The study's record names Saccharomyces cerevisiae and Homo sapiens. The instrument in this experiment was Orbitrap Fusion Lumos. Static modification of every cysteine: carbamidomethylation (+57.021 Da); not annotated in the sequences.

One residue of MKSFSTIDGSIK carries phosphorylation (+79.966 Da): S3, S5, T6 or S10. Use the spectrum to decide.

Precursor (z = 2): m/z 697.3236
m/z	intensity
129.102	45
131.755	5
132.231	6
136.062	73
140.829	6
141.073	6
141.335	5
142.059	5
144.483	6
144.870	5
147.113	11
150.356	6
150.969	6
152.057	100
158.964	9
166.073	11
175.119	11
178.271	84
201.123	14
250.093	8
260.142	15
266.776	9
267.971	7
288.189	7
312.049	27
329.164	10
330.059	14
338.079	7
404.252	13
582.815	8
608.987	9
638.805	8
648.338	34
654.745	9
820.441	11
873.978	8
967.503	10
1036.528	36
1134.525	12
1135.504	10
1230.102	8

The site is S3, that is, MKS[Phospho]FSTIDGSIK. Ion(s) y_8 at 820.441 and y_9 at 967.503: match for S3, no match for S5. The ion evidence from y_8 at 820.441 and y_9 at 967.503 matches a modified S3 and not a modification on T6. When tested against y_4 at 404.252, y_8 at 820.441 and y_9 at 967.503, the placement at S3 holds and the placement at S10 does not.

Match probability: 98%
What each peak is: 129.10: y_1-H2O, 147.11: y_1, 260.14: b_2, 329.16: b_3-H3PO4, 404.25: y_4, 582.82: y_11-H3PO4^2, 648.34: prec-H3PO4^2, 820.44: y_8, 967.50: y_9, 1036.53: y_10-H3PO4